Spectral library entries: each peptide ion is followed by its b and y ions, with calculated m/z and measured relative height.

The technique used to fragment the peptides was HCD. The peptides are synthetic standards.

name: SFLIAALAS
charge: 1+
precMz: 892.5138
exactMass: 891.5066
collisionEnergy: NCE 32
mz: [235.1077, 348.1918, 461.2758, 532.3130, 603.3501, 716.4341]
h: [51, 100, 28, 44, 73, 11]
ion: ["b2", "b3", "b4", "b5", "b6", "b7"]

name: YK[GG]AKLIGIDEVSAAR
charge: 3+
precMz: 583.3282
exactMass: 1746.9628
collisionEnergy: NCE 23
mz: [136.0744, 175.1190, 246.1561, 252.1505, 316.6718, 317.1932, 359.7159, 374.1852, 404.2252, 406.2085, 416.2580, 430.7273, 444.7687, 459.2380, 477.2456, 501.3108, 503.2936, 515.7800, 558.8242, 572.3220, 605.3406, 623.3455, 632.3362, 636.3695, 671.8881, 672.8797, 716.3958, 718.4246, 747.3632, 787.4329, 792.9570, 831.5087, 860.4472, 888.5302, 917.4687, 1001.6143, 1116.6411, 1245.6837]
h: [9, 3, 5, 3, 2, 12, 2, 9, 79, 13, 21, 3, 13, 4, 3, 51, 53, 6, 47, 3, 3, 63, 39, 5, 38, 41, 8, 12, 100, 2, 7, 19, 9, 21, 33, 15, 5, 4]
ion: ["immonium Y", "y1", "y2", "y5^2+", "y6^2+", "y3", "b5^2+", "y7^2+", "y4", "b2", "b6^2+", "y8^2+", "b7^2+", "y9^2+", "b3", "b8^2+", "y5", "y10^2+", "b9^2+", "y11^2+", "b4", "b10^2+", "y6", "y12^2+", "y13^2+", "b11^2+", "b12^2+", "b5", "y7", "b14^2+", "y14^2+", "b6", "y8", "b7", "y9", "b8", "b9", "b10"]

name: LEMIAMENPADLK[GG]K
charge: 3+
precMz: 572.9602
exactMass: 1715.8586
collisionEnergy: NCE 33
mz: [147.1128, 243.1339, 374.1744, 389.2507, 393.2294, 487.2585, 502.3347, 558.2956, 617.3617, 688.3988, 785.4516, 818.3787, 899.4945, 932.4216, 1028.5371, 1159.5776, 1230.6147]
h: [10, 87, 32, 29, 51, 7, 23, 14, 50, 30, 100, 5, 26, 5, 17, 8, 17]
ion: ["y1", "b2", "b3", "y2", "y6^2+", "b4", "y3", "b5", "y4", "y5", "y6", "b7", "y7", "b8", "y8", "y9", "y10"]

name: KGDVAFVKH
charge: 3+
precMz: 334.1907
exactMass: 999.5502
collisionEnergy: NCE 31
mz: [156.0768, 186.1237, 192.1237, 265.6579, 284.1717, 301.1506, 301.1765, 350.7107, 383.2401, 400.2191, 436.7349, 471.2562, 530.3085, 601.3456, 618.3246]
h: [100, 2, 3, 10, 23, 12, 1, 3, 16, 25, 2, 9, 16, 10, 1]
ion: ["y1", "b2", "y3^2+", "y4^2+", "y2", "b3", "y5^2+", "y6^2+", "y3", "b4", "y8^2+", "b5", "y4", "y5", "b6"]

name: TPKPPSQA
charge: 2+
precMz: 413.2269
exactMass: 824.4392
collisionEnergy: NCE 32
mz: [199.1077, 218.1135, 261.1577, 305.1456, 327.2027, 362.7030, 402.1983, 424.2554, 499.2511, 608.3402, 627.3461, 724.3988, 736.3988]
h: [17, 7, 12, 7, 27, 33, 11, 28, 100, 22, 30, 14, 7]
ion: ["b2", "y2", "b5^2+", "y3", "b3", "y7^2+", "y4", "b4", "y5", "b6", "y6", "y7", "b7"]

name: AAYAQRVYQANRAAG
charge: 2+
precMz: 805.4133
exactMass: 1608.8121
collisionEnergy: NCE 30
mz: [143.0815, 147.0764, 218.1135, 306.1448, 374.2146, 377.1819, 488.2576, 505.2405, 526.2696, 553.2967, 559.2947, 561.7881, 617.3260, 652.8445, 661.3416, 687.3533, 696.8602, 732.3787, 734.3762, 760.4100, 767.8973, 850.4166, 923.4734, 949.4850, 1051.5320, 1122.5691, 1236.6119]
h: [19, 5, 6, 56, 19, 24, 21, 10, 12, 10, 31, 8, 13, 11, 34, 34, 100, 32, 12, 31, 41, 78, 25, 45, 30, 17, 11]
ion: ["b2", "y2", "y3", "b3", "y4", "b4", "y5", "b5", "b9^2+", "y10^2+", "y6", "b10^2+", "y11^2+", "y12^2+", "b6", "y7", "b12^2+", "b13^2+", "y13^2+", "b7", "b14^2+", "y8", "b8", "y9", "b9", "b10", "b11"]

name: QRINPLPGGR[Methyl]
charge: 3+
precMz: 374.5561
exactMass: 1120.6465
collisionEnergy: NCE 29
mz: [189.1346, 200.6188, 256.6506, 285.1670, 303.1775, 305.1770, 398.2510, 400.2303, 467.2669, 512.2939, 609.3467, 722.4308]
h: [6, 5, 10, 3, 5, 7, 2, 89, 1, 100, 1, 2]
ion: ["y1", "y4^2+", "b4^2+", "b2", "y3", "b5^2+", "b3", "y4", "b9^2+", "b4", "b5", "b6"]

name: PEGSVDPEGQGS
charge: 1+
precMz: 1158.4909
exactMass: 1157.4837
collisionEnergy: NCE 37
mz: [106.0499, 227.1026, 284.1241, 291.1299, 348.1514, 371.1561, 470.2245, 477.1940, 574.2467, 585.2515, 682.3043, 689.2737, 811.3469, 868.3683]
h: [2, 100, 73, 5, 5, 38, 5, 3, 45, 45, 2, 4, 2, 2]
ion: ["y1", "b2", "b3", "y3", "y4", "b4", "b5", "y5", "y6", "b6", "b7", "y7", "b8", "b9"]

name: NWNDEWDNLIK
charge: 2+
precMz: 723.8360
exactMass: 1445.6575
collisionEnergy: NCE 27
mz: [147.1128, 260.1969, 301.1295, 373.2809, 415.1725, 487.3239, 530.1994, 602.3508, 659.2420, 666.8146, 788.4301, 845.3213, 917.4727, 1032.4996, 1074.3911, 1146.5426, 1187.4752, 1300.5593]
h: [21, 14, 51, 5, 7, 17, 5, 22, 3, 9, 30, 1, 20, 38, 1, 100, 3, 2]
ion: ["y1", "y2", "b2", "y3", "b3", "y4", "b4", "y5", "b5", "y10^2+", "y6", "b6", "y7", "y8", "b8", "y9", "b9", "b10"]

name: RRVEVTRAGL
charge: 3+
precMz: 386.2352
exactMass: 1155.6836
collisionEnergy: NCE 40
mz: [132.1019, 157.1084, 189.1234, 206.6426, 260.1605, 271.1639, 313.2095, 320.6981, 371.2219, 412.2779, 416.2616, 500.7986, 517.3093, 541.3205, 616.3777, 640.3889, 741.4366, 745.4203, 844.4887]
h: [54, 61, 28, 2, 5, 72, 5, 16, 34, 4, 19, 3, 100, 7, 50, 3, 17, 19, 11]
ion: ["y1", "b2^2+", "y2", "b3^2+", "y3", "b4^2+", "b2", "b5^2+", "b6^2+", "b3", "y4", "y9^2+", "y5", "b4", "y6", "b5", "b6", "y7", "y8"]

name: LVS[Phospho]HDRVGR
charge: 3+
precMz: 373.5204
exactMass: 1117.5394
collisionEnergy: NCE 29
mz: [175.1190, 213.1598, 232.1404, 244.1586, 301.6721, 331.2088, 370.2015, 453.7007, 487.3099, 602.3369]
h: [31, 15, 9, 69, 26, 23, 100, 24, 24, 9]
ion: ["y1", "b2", "y2", "y4^2+", "y5^2+", "y3", "y6^2+", "y7^2+", "y4", "y5"]